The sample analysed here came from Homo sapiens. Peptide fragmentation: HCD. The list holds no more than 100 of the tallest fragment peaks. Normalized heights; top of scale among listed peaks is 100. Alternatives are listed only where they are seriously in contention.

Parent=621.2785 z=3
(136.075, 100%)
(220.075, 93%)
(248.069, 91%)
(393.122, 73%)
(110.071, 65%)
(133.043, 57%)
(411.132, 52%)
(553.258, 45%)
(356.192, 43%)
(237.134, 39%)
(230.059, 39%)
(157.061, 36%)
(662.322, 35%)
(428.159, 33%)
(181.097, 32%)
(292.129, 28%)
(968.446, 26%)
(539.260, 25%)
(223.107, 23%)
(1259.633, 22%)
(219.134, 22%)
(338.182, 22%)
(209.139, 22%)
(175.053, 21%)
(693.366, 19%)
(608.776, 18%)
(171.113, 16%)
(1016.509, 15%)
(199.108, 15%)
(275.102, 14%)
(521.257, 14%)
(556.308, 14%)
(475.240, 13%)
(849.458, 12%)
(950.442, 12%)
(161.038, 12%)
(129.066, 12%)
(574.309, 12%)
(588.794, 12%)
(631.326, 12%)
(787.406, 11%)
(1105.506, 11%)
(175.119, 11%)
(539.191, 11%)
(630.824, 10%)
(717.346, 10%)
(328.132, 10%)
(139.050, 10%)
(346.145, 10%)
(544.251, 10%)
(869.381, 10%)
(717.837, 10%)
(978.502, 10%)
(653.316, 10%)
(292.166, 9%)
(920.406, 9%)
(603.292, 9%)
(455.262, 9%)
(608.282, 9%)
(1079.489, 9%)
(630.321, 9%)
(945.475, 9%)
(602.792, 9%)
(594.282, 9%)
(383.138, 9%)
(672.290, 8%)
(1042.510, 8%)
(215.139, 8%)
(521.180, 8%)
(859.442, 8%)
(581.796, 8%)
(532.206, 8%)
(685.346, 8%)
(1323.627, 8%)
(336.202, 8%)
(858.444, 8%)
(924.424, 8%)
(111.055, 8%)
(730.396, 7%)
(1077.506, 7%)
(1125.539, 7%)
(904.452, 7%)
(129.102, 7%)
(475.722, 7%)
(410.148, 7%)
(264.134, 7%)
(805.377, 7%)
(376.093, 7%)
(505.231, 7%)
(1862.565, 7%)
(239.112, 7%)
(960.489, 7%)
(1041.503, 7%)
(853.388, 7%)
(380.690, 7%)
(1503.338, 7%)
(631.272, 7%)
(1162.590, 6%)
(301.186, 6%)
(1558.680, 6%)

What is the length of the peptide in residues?
16 residues long.

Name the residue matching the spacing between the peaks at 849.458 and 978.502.
The residue mass of glutamate (E) is 129.043, which matches the gap of 129.044.

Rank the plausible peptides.
C[Carbamidomethyl]SYQPTM[Oxidation]EGVHTVHVT (99%)

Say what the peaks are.
y2 +VT 219.13
y3 +H 356.19
y4 +V 455.26
y5 +T 556.31
y6 +H 693.37
y8 +GV 849.46
y9 +E 978.50
y10 +M[Oxidation] 1125.54
y12 +PT 1323.63
y12++ 662.32
b2 +C[Carbamidomethyl]S 248.07
b3 +Y 411.13
b4 +Q 539.19
y3-H2O 338.18
y9-H2O 960.49
y11-CH4SO 1162.59
y12-CH4SO 1259.63
y12-CH4SO++ 630.32
y12-H2O++ 653.32
y13-H2O++ 717.35
y13-NH3++ 717.84
b2-H2O 230.06
b3-H2O 393.12
b4-H2O 521.18
a1 133.04
a2 220.08
a3 383.14
int PT-CO 171.11
int PT-H2O 181.10
int PT 199.11
int VH-CO 209.14
int VH 237.13
int HT 239.11
int YQ-CO 264.13
int YQ 292.13
int PTM[Oxidation]-H2O 328.13
int VHV 336.20
int PTM[Oxidation] 346.15
int HTVH 475.24
int PTM[Oxidation]EG 532.21
int PTM[Oxidation]EGV 631.27
imm(H) 110.07
imm(Y) 136.08
y12-CH4SO++ iso1 630.82
y12-CH4SO++ iso2 631.33

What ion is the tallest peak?
m/z 136.075 represents imm(Y), namely the immonium ion of tyrosine.